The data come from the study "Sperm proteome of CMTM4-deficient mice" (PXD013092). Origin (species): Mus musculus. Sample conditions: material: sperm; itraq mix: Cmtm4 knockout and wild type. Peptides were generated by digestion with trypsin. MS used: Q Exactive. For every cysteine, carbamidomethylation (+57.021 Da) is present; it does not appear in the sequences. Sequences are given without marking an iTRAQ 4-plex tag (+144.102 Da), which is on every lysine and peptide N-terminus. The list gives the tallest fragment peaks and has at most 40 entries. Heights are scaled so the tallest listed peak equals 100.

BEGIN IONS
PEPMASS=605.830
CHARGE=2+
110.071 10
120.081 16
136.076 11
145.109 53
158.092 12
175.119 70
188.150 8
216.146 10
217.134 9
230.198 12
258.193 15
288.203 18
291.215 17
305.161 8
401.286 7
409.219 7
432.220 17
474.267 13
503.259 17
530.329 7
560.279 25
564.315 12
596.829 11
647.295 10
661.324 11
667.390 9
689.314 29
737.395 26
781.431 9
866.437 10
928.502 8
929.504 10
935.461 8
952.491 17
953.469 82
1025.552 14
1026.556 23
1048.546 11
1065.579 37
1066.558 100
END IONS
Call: LSESQLSFR
Conf.: 99%
Calculated mass: 1209.6475 Da
Cleavages seen: 5 of 8
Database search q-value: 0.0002
Protein's organism: Mus musculus
Neutral mass: 1209.645 Da
Order not shown by the fragments: S4-L6, S7-F8
Assignments: 120.081 [imm F]; 145.109 [cleaved tag]; 158.092 [y1-NH3]; 175.119 [y1]; 230.198 [a1]; 258.193 [b1]; 305.161 [y2-NH3]; 409.219 [y3]; 474.267 [b3]; 596.829 [precursor-H2O²⁺]; 737.395 [y6]; 866.437 [y7]; 935.461 [y8-H2O]; 953.469 [y8]